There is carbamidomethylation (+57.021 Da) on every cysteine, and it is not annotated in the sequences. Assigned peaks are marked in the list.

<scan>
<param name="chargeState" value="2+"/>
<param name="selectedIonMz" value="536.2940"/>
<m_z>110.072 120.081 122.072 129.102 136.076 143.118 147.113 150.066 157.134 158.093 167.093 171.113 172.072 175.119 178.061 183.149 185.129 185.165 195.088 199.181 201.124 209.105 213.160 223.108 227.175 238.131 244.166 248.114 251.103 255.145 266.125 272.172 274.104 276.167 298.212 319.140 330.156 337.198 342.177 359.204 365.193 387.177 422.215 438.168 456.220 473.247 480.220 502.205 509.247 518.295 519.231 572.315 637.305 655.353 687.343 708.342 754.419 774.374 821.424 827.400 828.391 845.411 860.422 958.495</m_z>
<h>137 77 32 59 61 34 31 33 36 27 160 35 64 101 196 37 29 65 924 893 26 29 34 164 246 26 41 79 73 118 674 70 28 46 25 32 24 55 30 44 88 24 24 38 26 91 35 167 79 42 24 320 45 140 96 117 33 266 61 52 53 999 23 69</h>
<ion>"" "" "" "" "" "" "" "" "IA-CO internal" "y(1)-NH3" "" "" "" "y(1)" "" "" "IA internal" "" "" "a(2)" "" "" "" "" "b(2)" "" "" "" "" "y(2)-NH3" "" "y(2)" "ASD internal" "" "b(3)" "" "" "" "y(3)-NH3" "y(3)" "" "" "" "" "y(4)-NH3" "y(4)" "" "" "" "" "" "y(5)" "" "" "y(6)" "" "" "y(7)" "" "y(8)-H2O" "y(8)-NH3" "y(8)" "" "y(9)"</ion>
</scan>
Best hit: LIASDVNSPR
Estimated confidence: secure, 99%
Alternative assignments: none in contention
Modified residues: none
Molecular formula: C45H78N14O16
Monoisotopic mass: 1070.5720 Da
Error: +1.3 ppm
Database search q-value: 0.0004
Observed mass: 1070.573 Da

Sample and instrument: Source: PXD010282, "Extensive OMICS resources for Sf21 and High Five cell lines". Species listed for the study: Spodoptera frugiperda and Trichoplusia ni. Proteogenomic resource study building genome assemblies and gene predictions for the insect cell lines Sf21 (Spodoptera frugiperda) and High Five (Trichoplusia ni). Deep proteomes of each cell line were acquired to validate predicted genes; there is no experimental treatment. Sample conditions: strain: Sf21; material: cells; extract: tryptic peptides, high pH reversed-phase prefractionated; method: MaxQuant Andromeda peak list, HCD FTMS. Enzymatic digestion was performed using trypsin. Charge deconvolution was applied to those fragments whose charge was readable.